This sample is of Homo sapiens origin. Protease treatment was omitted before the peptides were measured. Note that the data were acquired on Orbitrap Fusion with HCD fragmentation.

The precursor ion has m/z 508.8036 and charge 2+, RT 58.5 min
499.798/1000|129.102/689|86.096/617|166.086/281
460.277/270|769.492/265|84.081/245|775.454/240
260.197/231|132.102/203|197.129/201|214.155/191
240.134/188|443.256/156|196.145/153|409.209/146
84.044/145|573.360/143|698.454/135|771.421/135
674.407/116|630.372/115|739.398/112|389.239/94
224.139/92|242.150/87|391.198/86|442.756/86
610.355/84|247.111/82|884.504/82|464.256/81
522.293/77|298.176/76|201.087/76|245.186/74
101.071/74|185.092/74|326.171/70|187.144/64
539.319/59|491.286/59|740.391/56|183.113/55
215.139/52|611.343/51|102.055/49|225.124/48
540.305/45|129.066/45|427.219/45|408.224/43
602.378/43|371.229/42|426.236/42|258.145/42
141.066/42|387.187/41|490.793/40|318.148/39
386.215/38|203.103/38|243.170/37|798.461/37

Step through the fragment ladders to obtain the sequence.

With a charge of 2+, the precursor at m/z 508.8036 amounts to 1015.593 Da as a neutral molecule.

y ions: C-terminus first, starting mass water plus a proton (19.018):
y1 132.102: +113.084 = L/I
y2 260.197: +128.095 = K
y3 389.239: +129.042 = E
y4 460.277: +71.038 = A
y5 573.360: +113.083 = L/I
y6 674.407: +101.047 = T
y7 775.454: +101.047 = T
The gap from the last y ion to the whole peptide (MH+) is 241.15, which corresponds to possibly L/I + Q

Putting the steps together: {241.15}TTLAEKL. This is not a full sequence. Any L could be I.

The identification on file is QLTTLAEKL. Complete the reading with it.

241.15 = QL (calculated 241.143)
Its calculated mass is 1015.591 Da, and the precursor gives 1015.593.

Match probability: 99%
Fragment assignments:
- 84.044: immonium E-18
- 84.081: immonium K-17
- 86.096: immonium L/I
- 101.071: a1
- 102.055: immonium E
- 132.102: y1
- 185.092: int(TT-18)
- 187.144: int(LT-28)
- 197.129: int(LT-18)
- 201.087: int(AE)
- 203.103: int(TT)
- 214.155: a2
- 215.139: int(LT)
- 224.139: b2-18
- 225.124: b2-17
- 240.134: int(EK-18)
- 242.150: b2
- 243.170: y2-17
- 258.145: int(EK)
- 260.197: y2
- 326.171: b3-17
- 371.229: y3-18
- 389.239: y3
- 426.236: b4-18
- 427.219: b4-17
- 443.256: b8^2
- 460.277: y4
- 499.798: p-18^2
- 539.319: b5-18
- 540.305: b5-17
- 573.360: y5
- 610.355: b6-18
- 611.343: b6-17
- 674.407: y6
- 739.398: b7-18
- 775.454: y7
Probable co-eluting peptide: VM(ox)APRTVLL, 2+, precursor 508.30. Ions: y2 245.186, b2 247.111, b3 318.148, y6 698.454, y7 769.492, b7 771.421, b8 884.504